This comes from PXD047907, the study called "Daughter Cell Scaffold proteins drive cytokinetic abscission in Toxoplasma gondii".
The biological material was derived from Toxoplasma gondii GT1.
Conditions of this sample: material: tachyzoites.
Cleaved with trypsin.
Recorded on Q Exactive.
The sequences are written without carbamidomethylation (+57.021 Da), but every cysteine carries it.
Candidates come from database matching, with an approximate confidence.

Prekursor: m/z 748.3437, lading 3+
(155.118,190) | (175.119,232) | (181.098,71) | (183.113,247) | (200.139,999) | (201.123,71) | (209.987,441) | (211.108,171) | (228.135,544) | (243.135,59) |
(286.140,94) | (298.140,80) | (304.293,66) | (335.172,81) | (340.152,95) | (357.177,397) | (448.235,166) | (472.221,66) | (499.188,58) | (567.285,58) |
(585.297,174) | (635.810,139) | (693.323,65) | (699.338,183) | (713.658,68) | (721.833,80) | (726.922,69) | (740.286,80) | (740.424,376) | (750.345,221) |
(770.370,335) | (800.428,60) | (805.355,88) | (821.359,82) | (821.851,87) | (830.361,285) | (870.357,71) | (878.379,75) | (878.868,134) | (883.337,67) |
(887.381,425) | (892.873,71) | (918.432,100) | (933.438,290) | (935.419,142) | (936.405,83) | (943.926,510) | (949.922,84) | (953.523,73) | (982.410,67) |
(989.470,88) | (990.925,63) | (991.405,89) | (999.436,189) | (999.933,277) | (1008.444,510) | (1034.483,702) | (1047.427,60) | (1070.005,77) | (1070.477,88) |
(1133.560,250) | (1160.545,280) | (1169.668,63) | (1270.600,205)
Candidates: {"NLELNCGGDHVTYANHCIR": "99%"}
Modifications: only the fixed ones | Elemental formula: C92H143N31O31S2 | Monoisotopic mass: 2242.0008 Da | Precursor error: +3.8 ppm | Intensity explained: 72% | From protein: Protease inhibitor PI2 (TGGT1_208450, A0A125YJP6) | Position in protein: 35-53 | Measured neutral mass: 2242.009 Da | Order not fixed by the main ion series: N1-L2, C17-I18
Peak labels:
y1 175.119
y3 448.235
y4 585.297
y5 699.338
y6 770.370
y7 933.438
y8 1034.483
y9 1133.560
y9++ 567.285
y10 1270.600
y10++ 635.810
y11++ 693.323
y12++ 721.833
y13++ 750.345
y14++ 830.361
y15++ 887.381
y16++ 943.926
y17++ 1008.444
b2 228.135
b3 357.177
y14-NH3++ 821.851
y15-H2O++ 878.379
y15-NH3++ 878.868
y16-NH3++ 935.419
y17-H2O++ 999.436
y17-NH3++ 999.933
b2-NH3 211.108
b3-NH3 340.152
b15-NH3++ 821.359
a2 200.139
int(VT-H2O) 183.113
int(VT) 201.123
int(LE) 243.135